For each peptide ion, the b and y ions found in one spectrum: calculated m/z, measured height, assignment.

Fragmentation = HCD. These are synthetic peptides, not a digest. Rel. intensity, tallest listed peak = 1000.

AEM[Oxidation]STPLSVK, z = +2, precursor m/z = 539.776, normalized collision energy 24
147.113[100] <y1>
201.087[520] <b2>
246.181[60] <y2>
333.213[170] <y3>
348.122[260] <b3>
435.154[60] <b4>
439.736[1000] <y8^2>
504.258[210] <y9^2>
536.202[80] <b5>
543.350[690] <y5>
644.398[210] <y6>
731.430[870] <y7>
746.339[40] <b7>
878.465[850] <y8>
932.439[10] <b9>

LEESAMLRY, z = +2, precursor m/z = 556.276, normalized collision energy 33
182.081[120] <y1>
243.134[420] <b2>
327.176[10] <y5^2>
338.182[80] <y2>
372.177[30] <b3>
451.266[130] <y3>
582.307[210] <y4>
653.344[210] <y5>
740.376[500] <y6>
869.419[1000] <y7>
930.471[20] <b8>
998.461[310] <y8>

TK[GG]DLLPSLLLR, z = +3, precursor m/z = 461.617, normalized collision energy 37
175.119[340] <y1>
288.203[130] <y2>
344.193[70] <b2>
349.732[180] <y6^2>
391.724[20] <b6^2>
401.287[270] <y3>
459.220[190] <b3>
514.371[350] <y4>
572.304[300] <b4>
601.403[920] <y5>
685.388[140] <b5>
698.456[1000] <y6>

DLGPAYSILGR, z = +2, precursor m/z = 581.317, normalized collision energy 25
175.119[10] <y1>
229.118[270] <b2>
232.140[110] <y2>
286.140[120] <b3>
345.224[90] <y3>
383.193[20] <b4>
438.751[1000] <y8^2>
454.230[70] <b5>
458.309[90] <y4>
467.261[960] <y9^2>
523.803[30] <y10^2>
545.341[360] <y5>
617.293[40] <b6>
708.404[240] <y6>
779.441[100] <y7>
876.494[160] <y8>
933.515[300] <y9>

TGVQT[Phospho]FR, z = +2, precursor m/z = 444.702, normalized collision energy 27
159.076[1000] <b2>
175.119[310] <y1>
258.145[520] <b3>
316.134[200] <y4^2>
322.187[740] <y2>
365.668[510] <y5^2>
386.203[120] <b4>
394.179[120] <y6^2>
503.201[250] <y3>
631.260[860] <y4>
730.328[580] <y5>
787.350[740] <y6>

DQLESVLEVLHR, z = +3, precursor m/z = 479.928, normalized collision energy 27
175.119[130] <y1>
213.135[20] <y3^2>
244.093[890] <b2>
262.669[50] <y4^2>
327.190[60] <y5^2>
357.177[90] <b3>
383.732[280] <y6^2>
425.262[370] <y3>
433.266[130] <y7^2>
476.782[510] <y8^2>
486.219[30] <b4>
524.330[410] <y4>
541.304[630] <y9^2>
573.251[30] <b5>
597.846[1000] <y10^2>
653.373[740] <y5>
672.320[20] <b6>
766.457[510] <y6>
785.404[20] <b7>
865.525[90] <y7>
914.447[10] <b8>
952.557[270] <y8>
1081.600[30] <y9>

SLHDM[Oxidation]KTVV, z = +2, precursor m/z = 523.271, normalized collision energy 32
118.086[170] <y1>
201.123[400] <b2>
217.155[420] <y2>
318.202[20] <y3>
338.182[410] <b3>
364.673[370] <b6^2>
415.197[520] <b7^2>
423.213[1000] <y7^2>
446.297[70] <y4>
453.209[300] <b4>
464.731[390] <b8^2>
479.755[60] <y8^2>
593.333[60] <y5>
600.245[160] <b5>
708.360[150] <y6>
728.340[470] <b6>
829.387[190] <b7>
845.419[170] <y7>
928.456[60] <b8>

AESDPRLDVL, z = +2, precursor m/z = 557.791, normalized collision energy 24
132.102[240] <y1>
201.087[750] <b2>
231.170[90] <y2>
288.119[90] <b3>
356.721[30] <y6^2>
403.146[130] <b4>
414.235[10] <y7^2>
442.709[90] <b8^2>
457.751[60] <y8^2>
492.243[210] <b9^2>
522.272[40] <y9^2>
615.382[30] <y5>
656.300[10] <b6>
712.435[1000] <y6>
769.384[30] <b7>
827.462[120] <y7>
884.411[290] <b8>
914.494[970] <y8>
983.479[330] <b9>
1043.537[30] <y9>

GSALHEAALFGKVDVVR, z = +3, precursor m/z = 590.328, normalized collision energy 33
145.061[50] <b2>
175.119[240] <y1>
216.098[110] <b3>
274.187[40] <y2>
329.182[20] <b4>
358.227[170] <y6^2>
369.182[20] <b8^2>
373.256[450] <y3>
386.737[210] <y7^2>
460.272[340] <y8^2>
466.241[160] <b5>
488.283[620] <y4>
516.814[110] <y9^2>
552.332[90] <y10^2>
587.351[1000] <y5>
587.851[150] <y11^2>
595.283[130] <b6>
641.351[40] <b13^2>
652.372[350] <y12^2>
666.321[230] <b7>
698.865[40] <b14^2>
715.446[220] <y6>
720.902[630] <y13^2>
737.358[660] <b8>
772.468[990] <y7>
777.444[110] <y14^2>
812.962[50] <y15^2>
850.442[470] <b9>
919.536[530] <y8>
997.510[120] <b10>
1032.620[120] <y9>
1054.532[140] <b11>
1103.657[110] <y10>
1174.694[180] <y11>
1303.737[90] <y12>